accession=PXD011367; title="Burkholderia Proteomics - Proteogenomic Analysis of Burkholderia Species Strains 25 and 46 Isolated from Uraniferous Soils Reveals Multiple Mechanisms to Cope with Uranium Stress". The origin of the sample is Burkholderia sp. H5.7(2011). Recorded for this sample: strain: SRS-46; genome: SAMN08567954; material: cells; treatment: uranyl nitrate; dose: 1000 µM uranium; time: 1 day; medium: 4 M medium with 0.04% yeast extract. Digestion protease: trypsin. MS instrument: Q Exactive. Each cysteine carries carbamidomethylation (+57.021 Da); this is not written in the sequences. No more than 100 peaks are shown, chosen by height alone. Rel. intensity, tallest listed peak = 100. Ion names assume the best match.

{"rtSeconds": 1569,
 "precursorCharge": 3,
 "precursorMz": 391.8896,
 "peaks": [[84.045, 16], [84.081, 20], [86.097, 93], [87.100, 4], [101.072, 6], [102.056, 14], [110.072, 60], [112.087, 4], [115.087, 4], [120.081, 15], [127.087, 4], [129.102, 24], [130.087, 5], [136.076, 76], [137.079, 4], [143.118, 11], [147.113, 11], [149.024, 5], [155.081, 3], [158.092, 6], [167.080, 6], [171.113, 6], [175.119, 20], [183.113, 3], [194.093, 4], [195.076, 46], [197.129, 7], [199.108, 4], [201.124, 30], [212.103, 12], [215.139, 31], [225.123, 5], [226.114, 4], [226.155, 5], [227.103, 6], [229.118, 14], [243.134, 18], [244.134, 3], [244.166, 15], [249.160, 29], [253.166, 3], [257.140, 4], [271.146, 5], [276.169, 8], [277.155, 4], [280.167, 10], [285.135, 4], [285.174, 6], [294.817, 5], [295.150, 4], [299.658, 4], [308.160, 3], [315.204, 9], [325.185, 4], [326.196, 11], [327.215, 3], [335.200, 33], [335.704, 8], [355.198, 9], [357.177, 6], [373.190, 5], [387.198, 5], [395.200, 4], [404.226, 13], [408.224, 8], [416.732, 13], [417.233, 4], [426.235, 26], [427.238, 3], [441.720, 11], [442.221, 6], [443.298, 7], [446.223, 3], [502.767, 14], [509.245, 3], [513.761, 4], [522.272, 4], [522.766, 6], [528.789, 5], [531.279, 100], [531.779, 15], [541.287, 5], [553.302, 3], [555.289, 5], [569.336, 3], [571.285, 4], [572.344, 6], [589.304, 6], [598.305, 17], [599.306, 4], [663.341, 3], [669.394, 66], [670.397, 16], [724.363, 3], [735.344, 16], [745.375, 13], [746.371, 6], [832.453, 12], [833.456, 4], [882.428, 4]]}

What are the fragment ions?
147.11 → y1 +K
244.17 → y2 +P
315.20 → y3 +A
443.30 → y4 +K
572.34 → y5 +E
669.39 → y6 +P
335.20 → y6++
832.45 → y7 +Y
416.73 → y7++
229.12 → b2 +VE
129.10 → y1-H2O
130.09 → y1-NH3
226.16 → y2-H2O
326.20 → y6-H2O++
528.79 → y9-H2O++
201.12 → a2
355.20 → PEK internal
426.24 → PEKA internal
84.05 → Imm-E-H2O
84.08 → Imm-K-NH3
86.10 → Imm-L/I
102.06 → Imm-E
136.08 → Imm-Y
87.10 → Imm-L/I isotope
137.08 → Imm-Y isotope
335.70 → y6++ isotope
417.23 → y7++ isotope
427.24 → PEKA internal isotope
670.40 → y6 isotope
833.46 → y7 isotope

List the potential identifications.
VELYPEKAPK
Chance of being right: 0.99

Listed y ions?
y1, y2, y3, y4, y5, y6 and y7.

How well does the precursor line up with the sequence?
m/z calculated: 391.8887. Resulting error: +2.4 ppm.